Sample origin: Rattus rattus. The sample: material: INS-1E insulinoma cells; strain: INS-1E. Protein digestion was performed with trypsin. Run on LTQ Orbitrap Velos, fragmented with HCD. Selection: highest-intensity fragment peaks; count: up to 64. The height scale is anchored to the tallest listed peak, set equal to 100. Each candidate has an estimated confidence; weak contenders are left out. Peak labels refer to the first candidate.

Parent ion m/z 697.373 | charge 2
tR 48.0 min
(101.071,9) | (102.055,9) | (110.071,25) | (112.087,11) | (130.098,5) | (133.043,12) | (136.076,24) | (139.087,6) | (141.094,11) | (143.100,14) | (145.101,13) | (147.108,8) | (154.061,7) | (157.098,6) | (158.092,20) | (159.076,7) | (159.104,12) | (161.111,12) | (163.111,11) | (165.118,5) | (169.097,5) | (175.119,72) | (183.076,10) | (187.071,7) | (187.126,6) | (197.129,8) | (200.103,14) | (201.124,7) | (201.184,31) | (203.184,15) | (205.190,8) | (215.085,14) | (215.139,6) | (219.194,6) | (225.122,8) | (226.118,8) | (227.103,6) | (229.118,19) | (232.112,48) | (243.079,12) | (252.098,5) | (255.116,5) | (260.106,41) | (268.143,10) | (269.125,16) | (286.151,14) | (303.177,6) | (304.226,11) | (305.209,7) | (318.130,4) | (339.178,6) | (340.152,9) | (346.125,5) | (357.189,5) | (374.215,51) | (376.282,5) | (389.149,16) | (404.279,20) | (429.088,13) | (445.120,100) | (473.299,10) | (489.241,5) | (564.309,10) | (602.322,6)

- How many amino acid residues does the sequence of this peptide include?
  9 residues in total.

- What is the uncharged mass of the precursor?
  Neutral mass = 2 × (m/z − 1.00728) = 1392.731 Da.

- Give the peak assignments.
  imm(Q) 101.071 | imm(E) 102.055 | imm(R-NH3) 112.087 | imm(C(cam)) 133.043 | y_1-NH3 158.092 | y_1 175.119 | y_2-NH3 286.151 | y_2 303.177 | cleaved tag 305.209 | y_3-NH3 357.189 | y_3 374.215 | a_1 376.282 | int(C(+57.02)VE) 389.149 | b_1 404.279 | y_4 489.241 | b_2 564.309 | y_5 602.322

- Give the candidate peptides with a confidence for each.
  {"(+304.21)-VC(+57.02)VELDAQR": "99%"}

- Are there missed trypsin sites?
  No.